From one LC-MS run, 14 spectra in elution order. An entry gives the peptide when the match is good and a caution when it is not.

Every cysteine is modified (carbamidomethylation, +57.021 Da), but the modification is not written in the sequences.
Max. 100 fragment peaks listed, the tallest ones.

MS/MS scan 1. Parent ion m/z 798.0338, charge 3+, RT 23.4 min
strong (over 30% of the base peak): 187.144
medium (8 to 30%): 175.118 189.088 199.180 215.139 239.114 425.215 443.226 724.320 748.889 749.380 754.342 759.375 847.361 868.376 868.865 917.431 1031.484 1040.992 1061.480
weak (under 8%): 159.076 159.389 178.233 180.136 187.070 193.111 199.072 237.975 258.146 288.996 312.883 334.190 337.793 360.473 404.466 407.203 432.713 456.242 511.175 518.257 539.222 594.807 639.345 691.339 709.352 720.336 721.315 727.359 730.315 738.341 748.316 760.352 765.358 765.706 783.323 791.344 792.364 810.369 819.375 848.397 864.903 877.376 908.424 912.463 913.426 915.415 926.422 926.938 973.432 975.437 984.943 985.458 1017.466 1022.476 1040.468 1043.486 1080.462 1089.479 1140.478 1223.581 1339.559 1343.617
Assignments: 443.226 = y4; 639.345 = y6 +PV; 915.415 = y17²⁺; 1089.479 = y21²⁺; 215.139 = b2 +TI; 877.376 = b17²⁺; 975.437 = b19²⁺ +PV; 425.215 = y4-H2O; 1080.462 = y21-H2O²⁺; 1061.480 = b11-H3PO4; 1339.559 = b13-H2O; 868.376 = b17-H2O²⁺; 868.865 = b17-NH3²⁺; 187.144 = a2; 792.364 = prec-NH3³⁺; 334.190 = int PVH
ID: TISSSSERGSS(+79.97)PTHSATPVHTSV
P(correct): 50%
Other contenders: TISSSSERGS(+79.97)SPTHSATPVHTSV (confidence 15%); TISSSSERGSSPTHS(+79.97)ATPVHTSV (confidence 5%); TISSSSERGSSPTHSAT(+79.97)PVHTSV (confidence 5%)

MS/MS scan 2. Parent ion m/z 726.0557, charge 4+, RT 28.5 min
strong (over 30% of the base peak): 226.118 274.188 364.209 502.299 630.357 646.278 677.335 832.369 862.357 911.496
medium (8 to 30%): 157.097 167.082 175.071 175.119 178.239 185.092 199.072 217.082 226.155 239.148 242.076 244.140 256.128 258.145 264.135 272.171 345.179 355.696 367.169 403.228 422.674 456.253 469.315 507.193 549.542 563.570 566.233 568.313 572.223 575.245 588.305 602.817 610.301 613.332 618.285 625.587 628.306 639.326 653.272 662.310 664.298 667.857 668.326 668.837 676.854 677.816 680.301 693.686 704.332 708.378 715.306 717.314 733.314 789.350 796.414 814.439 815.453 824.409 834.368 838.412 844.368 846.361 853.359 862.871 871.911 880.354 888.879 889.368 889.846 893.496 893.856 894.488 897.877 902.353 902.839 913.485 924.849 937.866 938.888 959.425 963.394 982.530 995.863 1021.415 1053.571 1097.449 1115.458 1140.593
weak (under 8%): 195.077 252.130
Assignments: 175.119 = y1 +R; 274.188 = y2 +V; 403.228 = y3 +E; 502.299 = y4 +V; 630.357 = y5 +Q; 364.209 = y6²⁺ +P; 814.439 = y7 +S; 911.496 = y8 +P; 456.253 = y8²⁺; 982.530 = y9 +A; 1053.571 = y10 +A; 1140.593 = y11 +S; 639.326 = y12²⁺ +H; 244.140 = b2 +SR; 575.245 = b5 +DES; 646.278 = b6 +A; 733.314 = b7 +S; 862.357 = b8 +E; 963.394 = b9 +T; 995.863 = b18²⁺; 613.332 = y5-NH3; 355.696 = y6-NH3²⁺; 893.496 = y8-H2O; 715.306 = b7-H2O; 422.674 = b8-H2O²⁺; 618.285 = a6; 157.097 = int PS-CO; 167.082 = int PS-H2O; 185.092 = int PS; 199.072 = int ES-H2O; 217.082 = int ES; 226.118 = int PQ; 256.128 = int APS
ID: SRDESASETS(+79.97)T(+79.97)PSEHSAAPSPQVEVR
P(correct): 45%
Other contenders: SRDESASETST(+79.97)PS(+79.97)EHSAAPSPQVEVR (confidence 30%); SRDESASETS(+79.97)TPS(+79.97)EHSAAPSPQVEVR (confidence 15%)
Species: Mus musculus

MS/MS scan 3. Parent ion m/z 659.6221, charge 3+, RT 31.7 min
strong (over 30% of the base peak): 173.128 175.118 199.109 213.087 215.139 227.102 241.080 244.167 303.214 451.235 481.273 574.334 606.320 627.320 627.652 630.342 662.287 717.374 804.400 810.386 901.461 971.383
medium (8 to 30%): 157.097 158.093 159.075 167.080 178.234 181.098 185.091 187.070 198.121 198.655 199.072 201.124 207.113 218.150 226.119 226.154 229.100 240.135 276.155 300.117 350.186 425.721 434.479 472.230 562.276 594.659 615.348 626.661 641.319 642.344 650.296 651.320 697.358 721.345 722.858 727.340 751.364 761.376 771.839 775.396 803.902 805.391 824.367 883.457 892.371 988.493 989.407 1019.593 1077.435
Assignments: 218.150 = y2 +AK; 630.342 = y6; 717.374 = y7 +S; 804.400 = y8 +S; 901.461 = y9 +P; 451.235 = y9²⁺; 988.493 = y10 +S; 201.124 = y2-NH3; 350.186 = y7-H2O²⁺; 883.457 = y9-H2O; 226.119 = b2-H2O; 227.102 = b2-NH3; 300.117 = int PSD
ID: KDSFS(+79.97)QESSPSSPSDLAK
P(correct): 45%
Other contenders: KDS(+79.97)FSQESSPSSPSDLAK (confidence 25%); KDSFSQES(+79.97)SPSSPSDLAK (confidence 10%); KDSFSQESS(+79.97)PSSPSDLAK (confidence 5%)
Species: Mus musculus

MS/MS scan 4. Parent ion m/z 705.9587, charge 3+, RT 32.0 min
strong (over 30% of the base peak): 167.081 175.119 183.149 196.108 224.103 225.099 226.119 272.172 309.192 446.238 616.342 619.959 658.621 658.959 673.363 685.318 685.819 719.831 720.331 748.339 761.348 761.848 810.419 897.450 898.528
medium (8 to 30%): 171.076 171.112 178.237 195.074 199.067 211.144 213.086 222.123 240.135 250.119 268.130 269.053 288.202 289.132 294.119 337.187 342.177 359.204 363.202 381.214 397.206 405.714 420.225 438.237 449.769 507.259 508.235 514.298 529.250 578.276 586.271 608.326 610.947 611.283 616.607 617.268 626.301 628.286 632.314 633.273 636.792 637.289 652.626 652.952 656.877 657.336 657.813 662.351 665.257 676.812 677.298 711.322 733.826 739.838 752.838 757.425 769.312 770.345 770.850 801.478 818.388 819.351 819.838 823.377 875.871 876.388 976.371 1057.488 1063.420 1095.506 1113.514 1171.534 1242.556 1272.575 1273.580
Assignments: 175.119 = y1 +R; 359.204 = y3 +PS; 446.238 = y4 +S; 616.342 = y6 +GL; 673.363 = y7 +G; 337.187 = y7²⁺; 810.419 = y8 +H; 405.714 = y8²⁺; 897.450 = y9 +S; 1057.488 = y10 +C; 529.250 = y10²⁺; 1171.534 = y11 +N; 586.271 = y11²⁺; 1272.575 = y12 +T; 636.792 = y12²⁺; 685.318 = y13²⁺ +P; 819.351 = y15²⁺ +TS(+79.97); 875.871 = y16²⁺ +L; 616.607 = y17³⁺ +P; 269.053 = b2 +TS(+79.97); 342.177 = y3-NH3; 397.206 = y8-NH3²⁺; 628.286 = y12-NH3²⁺; 676.812 = y13-NH3²⁺; 719.831 = y14-H3PO4²⁺; 770.345 = y15-H3PO4²⁺; 171.076 = b2-H3PO4; 268.130 = b3-H3PO4; 381.214 = b4-H3PO4; 637.289 = y12²⁺ isotope; 685.819 = y13²⁺ isotope; 720.331 = y14-H3PO4²⁺ isotope; 770.850 = y15-H3PO4²⁺ isotope; 1273.580 = y12 isotope
ID: TS(+79.97)PLTS(+79.97)PTNCSHGGLSPSR
P(correct): 90%
Other contenders: T(+79.97)SPLTS(+79.97)PTNCSHGGLSPSR (confidence 10%)
Modified residues: phosphorylation on S2 and phosphorylation on S6 | Bonds covered: 14 of 18 | Species: Mus musculus

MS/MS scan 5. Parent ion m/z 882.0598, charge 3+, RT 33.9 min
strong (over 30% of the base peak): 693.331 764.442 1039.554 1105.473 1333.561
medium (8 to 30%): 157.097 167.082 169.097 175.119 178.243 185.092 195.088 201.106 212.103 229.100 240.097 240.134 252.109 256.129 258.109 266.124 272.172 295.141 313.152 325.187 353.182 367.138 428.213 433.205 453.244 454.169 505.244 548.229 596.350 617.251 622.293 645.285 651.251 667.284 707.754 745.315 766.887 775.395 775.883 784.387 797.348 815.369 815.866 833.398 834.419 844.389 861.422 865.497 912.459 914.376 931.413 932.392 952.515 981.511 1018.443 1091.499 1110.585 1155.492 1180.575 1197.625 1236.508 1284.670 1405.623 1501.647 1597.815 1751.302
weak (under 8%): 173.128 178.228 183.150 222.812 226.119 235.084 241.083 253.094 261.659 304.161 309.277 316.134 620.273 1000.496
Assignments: 175.119 = y1 +R; 272.172 = y2 +P; 596.350 = y5 +PNL; 764.442 = y7 +PA; 865.497 = y8 +T; 952.515 = y9 +S; 1039.554 = y10 +S; 1110.585 = y11 +A; 1197.625 = y12 +S; 1284.670 = y13 +S; 252.109 = b2 +NH; 367.138 = b3 +D; 454.169 = b4 +S; 235.084 = b2-NH3; 651.251 = b6-H3PO4; 295.141 = int PSQ-H2O; 313.152 = int PSQ; 325.187 = int PNL; 428.213 = int QPTT
ID: NHDSS(+79.97)QPTTPSQSSASSTPAPNLPR
P(correct): 40%
Other contenders: NHDSSQPTT(+79.97)PSQSSASSTPAPNLPR (confidence 40%); NHDSSQPT(+79.97)TPSQSSASSTPAPNLPR (confidence 10%); NHDSSQPTTPS(+79.97)QSSASSTPAPNLPR (confidence 10%)
Species: Mus musculus

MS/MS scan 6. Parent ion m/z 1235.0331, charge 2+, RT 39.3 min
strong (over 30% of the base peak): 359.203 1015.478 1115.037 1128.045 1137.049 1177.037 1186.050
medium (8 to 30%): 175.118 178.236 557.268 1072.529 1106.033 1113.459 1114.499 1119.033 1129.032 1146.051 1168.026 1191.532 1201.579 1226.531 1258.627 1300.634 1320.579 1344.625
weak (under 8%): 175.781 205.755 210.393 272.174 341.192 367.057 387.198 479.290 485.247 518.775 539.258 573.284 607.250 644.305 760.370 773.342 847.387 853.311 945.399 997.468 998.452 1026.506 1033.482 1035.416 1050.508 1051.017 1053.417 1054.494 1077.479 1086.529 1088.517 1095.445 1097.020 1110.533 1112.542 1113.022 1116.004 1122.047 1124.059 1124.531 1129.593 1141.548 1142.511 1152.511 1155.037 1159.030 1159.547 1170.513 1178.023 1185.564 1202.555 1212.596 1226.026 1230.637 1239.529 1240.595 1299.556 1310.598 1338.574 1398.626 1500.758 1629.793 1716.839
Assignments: 175.118 = y1 +R; 359.203 = y3 +PS; 1113.459 = y11; 1299.556 = y13 +SV; 1398.626 = y14 +V; 387.198 = b3 +ETR; 1170.513 = b10; 341.192 = y3-H2O; 485.247 = y5-H3PO4; 847.387 = y9-H3PO4; 1015.478 = y11-H3PO4; 1095.445 = y11-H2O; 1201.579 = y13-H3PO4; 1500.758 = y16-H3PO4; 1629.793 = y17-H3PO4; 1716.839 = y18-H3PO4; 557.268 = b5-H3PO4; 644.305 = b6-H3PO4; 773.342 = b7-H3PO4; 853.311 = b7-H2O; 1053.417 = b9-H2O; 1072.529 = b10-H3PO4; 1159.547 = b11-H3PO4; 1239.529 = b11-H2O; 1258.627 = b12-H3PO4; 1142.511 = a10; 1186.050 = prec-H3PO4²⁺; 1226.026 = prec-H2O²⁺; 1226.531 = prec-H2O²⁺ isotope
ID: ETRTS(+79.97)SESIVSVPASSTSGS(+79.97)PSR
P(correct): 55%
Other contenders: ETRT(+79.97)SSESIVSVPASSTSGS(+79.97)PSR (confidence 20%); ETRTSS(+79.97)ESIVSVPASSTSGS(+79.97)PSR (confidence 10%)
Species: Mus musculus

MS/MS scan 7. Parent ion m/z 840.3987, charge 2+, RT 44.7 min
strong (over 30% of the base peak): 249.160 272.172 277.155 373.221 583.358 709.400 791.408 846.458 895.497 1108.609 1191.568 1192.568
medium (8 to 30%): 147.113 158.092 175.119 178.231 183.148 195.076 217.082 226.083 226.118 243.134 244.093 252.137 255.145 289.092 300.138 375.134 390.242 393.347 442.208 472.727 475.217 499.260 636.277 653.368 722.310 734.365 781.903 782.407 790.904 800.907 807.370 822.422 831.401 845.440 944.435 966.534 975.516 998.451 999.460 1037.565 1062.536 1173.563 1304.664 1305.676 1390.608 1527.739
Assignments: 147.113 = y1 +K; 499.260 = y4 +NTH; 895.497 = y8; 966.534 = y9 +A; 1037.565 = y10 +A; 1108.609 = y11 +A; 244.093 = b3-H3PO4; 375.134 = b4-H3PO4; 791.408 = prec-H3PO4²⁺
ID: S(+79.97)SSMVAAAPSLVNTHK
P(correct): 65%
Other contenders: SSS(+79.97)MVAAAPSLVNTHK (confidence 20%); SS(+79.97)SMVAAAPSLVNTHK (confidence 10%)
Species: Mus musculus

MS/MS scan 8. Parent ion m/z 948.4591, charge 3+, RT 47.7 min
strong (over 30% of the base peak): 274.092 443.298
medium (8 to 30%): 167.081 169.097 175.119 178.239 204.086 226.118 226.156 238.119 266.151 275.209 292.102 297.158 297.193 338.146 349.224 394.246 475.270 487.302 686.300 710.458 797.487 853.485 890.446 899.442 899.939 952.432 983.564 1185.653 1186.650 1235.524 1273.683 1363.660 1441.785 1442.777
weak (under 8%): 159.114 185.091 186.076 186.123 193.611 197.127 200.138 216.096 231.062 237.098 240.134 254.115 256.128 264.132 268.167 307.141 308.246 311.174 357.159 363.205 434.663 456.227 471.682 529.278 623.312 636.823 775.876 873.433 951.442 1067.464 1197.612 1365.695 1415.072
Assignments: 275.209 = y2 +KK; 443.298 = y4 +PA; 710.458 = y7 +PAV; 797.487 = y8 +S; 983.564 = y9 +W; 226.156 = b2 +KP; 394.246 = b4 +PA; 1067.464 = b19²⁺; 238.119 = int SPA-H2O; 256.128 = int SPA; 266.151 = int PPA; 268.167 = int PAV; 297.193 = int PAK; 363.205 = int PPAP
ID: KPPAPPS(+79.97)PVQSQS(+79.97)PSTNWSPAVPAKK
P(correct): 45%
Other contenders: KPPAPPS(+79.97)PVQS(+79.97)QSPSTNWSPAVPAKK (confidence 15%); KPPAPPSPVQS(+79.97)QS(+79.97)PSTNWSPAVPAKK (confidence 5%); KPPAPPS(+79.97)PVQSQSPS(+79.97)TNWSPAVPAKK (confidence 5%)

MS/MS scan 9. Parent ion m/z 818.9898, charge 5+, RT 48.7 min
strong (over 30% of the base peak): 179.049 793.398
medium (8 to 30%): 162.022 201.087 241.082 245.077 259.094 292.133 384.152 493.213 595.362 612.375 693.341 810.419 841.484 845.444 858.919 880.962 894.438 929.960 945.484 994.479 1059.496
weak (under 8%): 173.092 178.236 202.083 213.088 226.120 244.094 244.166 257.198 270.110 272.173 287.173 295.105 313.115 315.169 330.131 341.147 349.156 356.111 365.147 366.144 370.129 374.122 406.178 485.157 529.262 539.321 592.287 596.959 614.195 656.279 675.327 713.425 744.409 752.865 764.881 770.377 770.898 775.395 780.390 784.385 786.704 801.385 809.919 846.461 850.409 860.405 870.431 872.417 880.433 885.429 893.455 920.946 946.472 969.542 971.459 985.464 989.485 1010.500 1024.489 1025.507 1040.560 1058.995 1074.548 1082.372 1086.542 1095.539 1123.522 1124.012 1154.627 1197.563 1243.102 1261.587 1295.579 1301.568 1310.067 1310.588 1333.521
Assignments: 244.166 = y2 +PK; 612.375 = y6; 713.425 = y7 +T; 841.484 = y8 +Q; 969.542 = y9 +Q; 1154.627 = y11 +NA; 1086.542 = y30³⁺; 770.377 = y36⁵⁺; 244.094 = b2 +EN; 313.115 = b3-H2O; 384.152 = b4-H2O; 1261.587 = b13-H3PO4
ID: ENSAAPS(+79.97)PGRPQSAS(+79.97)PAKEEQKSETLVNAQQTPLGTPK
P(correct): 35%
Other contenders: ENS(+79.97)AAPSPGRPQSAS(+79.97)PAKEEQKSETLVNAQQTPLGTPK (confidence 10%); ENSAAPS(+79.97)PGRPQSASPAKEEQKS(+79.97)ETLVNAQQTPLGTPK (confidence 10%); ENSAAPS(+79.97)PGRPQSASPAKEEQKSET(+79.97)LVNAQQTPLGTPK (confidence 5%)

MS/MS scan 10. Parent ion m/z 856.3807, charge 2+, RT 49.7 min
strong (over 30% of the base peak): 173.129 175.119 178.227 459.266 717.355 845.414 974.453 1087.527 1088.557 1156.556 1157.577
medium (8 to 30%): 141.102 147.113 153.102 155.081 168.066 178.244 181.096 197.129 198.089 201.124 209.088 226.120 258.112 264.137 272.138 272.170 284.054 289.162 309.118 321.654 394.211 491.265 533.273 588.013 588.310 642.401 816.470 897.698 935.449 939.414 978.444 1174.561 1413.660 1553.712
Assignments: 175.119 = y1 +R; 289.162 = y2 +N; 459.266 = y4 +GL; 588.310 = y5 +E; 717.355 = y6 +E; 845.414 = y7 +Q; 974.453 = y8 +E; 1087.527 = y9 +I; 201.124 = b2 +SI; 272.138 = y2-NH3; 1156.556 = y10-H3PO4; 1413.660 = y12-H3PO4; 173.129 = a2
ID: SIEQS(+79.97)IEQEEGLNR
P(correct): 98%
Other contenders: none in contention
Modified residues: phosphorylation on S5 | Bonds covered: 9 of 13 | Species: Mus musculus

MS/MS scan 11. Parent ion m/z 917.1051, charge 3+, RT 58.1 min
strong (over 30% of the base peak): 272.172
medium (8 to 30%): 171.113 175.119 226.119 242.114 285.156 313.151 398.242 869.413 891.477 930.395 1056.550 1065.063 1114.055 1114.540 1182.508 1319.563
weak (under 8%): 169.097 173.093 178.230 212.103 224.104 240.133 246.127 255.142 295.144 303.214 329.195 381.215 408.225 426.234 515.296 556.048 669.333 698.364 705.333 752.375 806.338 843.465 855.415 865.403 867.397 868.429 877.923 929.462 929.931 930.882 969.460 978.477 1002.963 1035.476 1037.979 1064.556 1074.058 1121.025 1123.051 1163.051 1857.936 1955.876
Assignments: 175.119 = y1 +R; 272.172 = y2 +P; 515.296 = y4 +KD; 843.465 = y7 +SIQ; 242.114 = b3 +SGP; 313.151 = b4 +A; 426.234 = b5 +L; 255.142 = y2-NH3; 224.104 = b3-H2O; 295.144 = b4-H2O; 408.225 = b5-H2O; 285.156 = a4; 398.242 = a5; 226.119 = int GPA
ID: SGPALPPEGTLARS(+79.97)PS(+79.97)IDSIQKDPR
P(correct): 70%
Other contenders: SGPALPPEGT(+79.97)LARS(+79.97)PSIDSIQKDPR (confidence 10%)

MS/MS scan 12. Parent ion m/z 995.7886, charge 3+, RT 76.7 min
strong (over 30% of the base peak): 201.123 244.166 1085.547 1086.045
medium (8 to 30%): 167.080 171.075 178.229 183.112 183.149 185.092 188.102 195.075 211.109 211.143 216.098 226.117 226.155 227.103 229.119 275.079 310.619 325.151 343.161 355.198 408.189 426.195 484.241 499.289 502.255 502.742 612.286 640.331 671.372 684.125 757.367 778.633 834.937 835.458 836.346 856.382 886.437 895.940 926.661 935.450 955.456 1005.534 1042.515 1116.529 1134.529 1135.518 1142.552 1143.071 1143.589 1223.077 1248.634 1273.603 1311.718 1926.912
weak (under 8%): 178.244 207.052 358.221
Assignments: 244.166 = y2 +PK; 502.255 = y4 +EE; 856.382 = y14²⁺; 1134.529 = y20²⁺; 229.119 = b2 +EV; 343.161 = b3 +N; 226.155 = y2-H2O; 355.198 = y3-H2O; 484.241 = y4-H2O; 886.437 = y16-H3PO4²⁺; 1085.547 = y20-H3PO4²⁺; 1142.552 = y21-H3PO4²⁺; 211.109 = b2-H2O; 325.151 = b3-H2O; 426.195 = b4-H2O; 201.123 = a2; 1086.045 = y20-H3PO4²⁺ isotope
ID: EVNTCNPSTITGTLSRLS(+79.97)LDEDEEPK
P(correct): 40%
Other contenders: EVNTCNPSTITGTLS(+79.97)RLSLDEDEEPK (confidence 25%); EVNTCNPSTITGT(+79.97)LSRLSLDEDEEPK (confidence 15%); EVNTCNPSTIT(+79.97)GTLSRLSLDEDEEPK (confidence 10%)
Species: Mus musculus

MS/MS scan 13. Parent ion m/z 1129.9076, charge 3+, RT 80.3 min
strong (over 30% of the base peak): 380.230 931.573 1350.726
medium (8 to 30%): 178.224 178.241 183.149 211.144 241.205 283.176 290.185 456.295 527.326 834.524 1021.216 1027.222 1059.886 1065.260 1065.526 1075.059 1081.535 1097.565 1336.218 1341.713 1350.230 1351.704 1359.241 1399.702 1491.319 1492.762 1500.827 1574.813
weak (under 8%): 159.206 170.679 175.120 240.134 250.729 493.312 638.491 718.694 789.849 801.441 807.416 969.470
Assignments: 175.120 = y1 +R; 456.295 = y4 +PLA; 527.326 = y5 +A; 834.524 = y8 +PPI; 931.573 = y9 +P; 211.144 = b2 +LP; 493.312 = b5 +PGK; 1081.535 = y10-NH3; 290.185 = b3-H2O; 1574.813 = b16-NH3; 183.149 = a2; 283.176 = int PGK; 380.230 = int PPGK
ID: LPPGKPGVGDVSRPFSPPIHS(+79.97)SS(+79.97)PPPIAPLAR
P(correct): 20%
Other contenders: LPPGKPGVGDVSRPFS(+79.97)PPIHSSS(+79.97)PPPIAPLAR (confidence 15%); LPPGKPGVGDVSRPFSPPIHSS(+79.97)S(+79.97)PPPIAPLAR (confidence 15%); LPPGKPGVGDVS(+79.97)RPFSPPIHSSS(+79.97)PPPIAPLAR (confidence 10%)

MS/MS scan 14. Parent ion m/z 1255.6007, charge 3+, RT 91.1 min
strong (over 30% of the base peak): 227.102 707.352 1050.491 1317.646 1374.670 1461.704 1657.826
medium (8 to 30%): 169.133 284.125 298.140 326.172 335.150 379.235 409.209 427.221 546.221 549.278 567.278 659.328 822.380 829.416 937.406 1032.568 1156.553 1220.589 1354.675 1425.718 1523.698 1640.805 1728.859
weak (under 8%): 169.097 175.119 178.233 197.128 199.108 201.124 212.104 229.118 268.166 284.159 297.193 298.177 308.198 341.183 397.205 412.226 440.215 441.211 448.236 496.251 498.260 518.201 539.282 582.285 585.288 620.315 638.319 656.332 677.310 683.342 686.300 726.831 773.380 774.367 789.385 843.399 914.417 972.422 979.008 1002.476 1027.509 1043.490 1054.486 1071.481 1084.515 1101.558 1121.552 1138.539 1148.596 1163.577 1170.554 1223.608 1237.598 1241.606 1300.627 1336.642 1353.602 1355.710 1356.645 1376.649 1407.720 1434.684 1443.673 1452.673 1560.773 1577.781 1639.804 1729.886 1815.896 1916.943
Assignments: 175.119 = y1 +R; 335.150 = y2 +C; 448.236 = y3 +I; 549.278 = y4 +T; 620.315 = y5 +A; 707.352 = y6 +S; 822.380 = y7 +D; 937.406 = y8 +D; 1050.491 = y9 +L; 1163.577 = y10 +I; 582.285 = y10²⁺; 1220.589 = y11 +G; 1317.646 = y12 +P; 659.328 = y12²⁺; 1374.670 = y13 +G; 1461.704 = y14 +S; 1560.773 = y15 +V; 1657.826 = y16 +P; 829.416 = y16²⁺; 1728.859 = y17 +A; 1815.896 = y18 +S; 1916.943 = y19 +T; 1121.552 = y22²⁺ +PEV; 1353.602 = b14; 1452.673 = b15 +V; 1523.698 = b16 +A; 1300.627 = y12-NH3; 1639.804 = y16-H2O; 1640.805 = y16-NH3; 1577.781 = y32-H2O²⁺; 518.201 = b5-H2O; 683.342 = b8-H3PO4; 914.417 = b11-H3PO4; 1027.509 = b12-H3PO4; 1156.553 = b13-H3PO4; 1354.675 = b15-H3PO4; 1425.718 = b16-H3PO4; 169.097 = int AP; 169.133 = int PV-CO; 197.128 = int PV; 199.108 = int PE-CO; 201.124 = int VT; 212.104 = int GPG; 227.102 = int PE; 229.118 = int EV; 268.166 = int VAP; 284.159 = int PVS; 298.140 = int APE; 326.172 = int PEV; 341.183 = int PVSG; 427.221 = int PEVT; 585.288 = int PEVTSA
ID: LAS(+79.97)PSGSTSSGLEVVAPEVTSAPVSGPGILDDSATICR
P(correct): 60%
Other contenders: LASPS(+79.97)GSTSSGLEVVAPEVTSAPVSGPGILDDSATICR (confidence 10%); LASPSGS(+79.97)TSSGLEVVAPEVTSAPVSGPGILDDSATICR (confidence 10%); LASPSGSTSS(+79.97)GLEVVAPEVTSAPVSGPGILDDSATICR (confidence 5%)
Species: Mus musculus

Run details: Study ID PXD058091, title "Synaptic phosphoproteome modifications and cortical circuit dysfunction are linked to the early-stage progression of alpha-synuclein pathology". Sample from Mus musculus. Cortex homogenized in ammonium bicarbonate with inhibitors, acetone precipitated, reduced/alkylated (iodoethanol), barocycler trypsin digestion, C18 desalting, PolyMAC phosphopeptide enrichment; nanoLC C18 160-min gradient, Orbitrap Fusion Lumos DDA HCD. Conditions of this sample: strain: C57; material: sensorimotor cortex homogenate; treatment: monomeric alpha-synuclein (control); time: 3 months post-injection; extract: phosphopeptide enrichment (PolyMAC). The peptides come from proteins digested with trypsin. Fragmentation: HCD; instrument: Orbitrap Fusion Lumos.